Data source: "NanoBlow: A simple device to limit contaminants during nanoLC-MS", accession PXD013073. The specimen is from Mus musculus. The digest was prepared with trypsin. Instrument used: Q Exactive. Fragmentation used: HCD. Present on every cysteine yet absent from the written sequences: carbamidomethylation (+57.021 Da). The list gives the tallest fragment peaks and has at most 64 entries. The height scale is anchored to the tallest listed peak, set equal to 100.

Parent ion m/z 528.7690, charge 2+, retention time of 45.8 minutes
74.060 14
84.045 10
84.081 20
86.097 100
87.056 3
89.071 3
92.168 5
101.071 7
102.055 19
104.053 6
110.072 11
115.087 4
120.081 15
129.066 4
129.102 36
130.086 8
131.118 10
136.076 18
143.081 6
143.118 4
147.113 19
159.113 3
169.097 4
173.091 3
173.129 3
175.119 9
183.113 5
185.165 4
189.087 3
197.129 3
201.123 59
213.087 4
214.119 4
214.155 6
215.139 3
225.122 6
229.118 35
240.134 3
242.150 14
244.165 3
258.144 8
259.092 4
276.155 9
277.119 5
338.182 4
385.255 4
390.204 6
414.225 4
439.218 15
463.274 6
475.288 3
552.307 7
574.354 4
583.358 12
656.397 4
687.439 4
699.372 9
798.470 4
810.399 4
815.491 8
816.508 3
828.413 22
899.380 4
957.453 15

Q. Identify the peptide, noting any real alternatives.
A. {"VEEFLYEK": "99%"}

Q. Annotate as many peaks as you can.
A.
immonium E-H2O 84.05
immonium K-NH3 84.08
immonium L/I 86.10
immonium E 102.06
immonium F 120.08
y(1)-H2O 129.10
y(1)-NH3 130.09
immonium Y 136.08
y(1) 147.11
a(2) 201.12
b(2) 229.12
y(2)-H2O 258.14
EE internal 259.09
y(2) 276.16
EF internal 277.12
EFL internal 390.20
y(3) 439.22
y(4) 552.31
y(5) 699.37
y(6)-H2O 810.40
y(6) 828.41
y(7) 957.45

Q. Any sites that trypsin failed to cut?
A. Count: 0.

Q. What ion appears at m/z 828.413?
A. The identity of the m/z 828.413 peak is y(6): the last 6 residues (EFLYEK), charge 1+.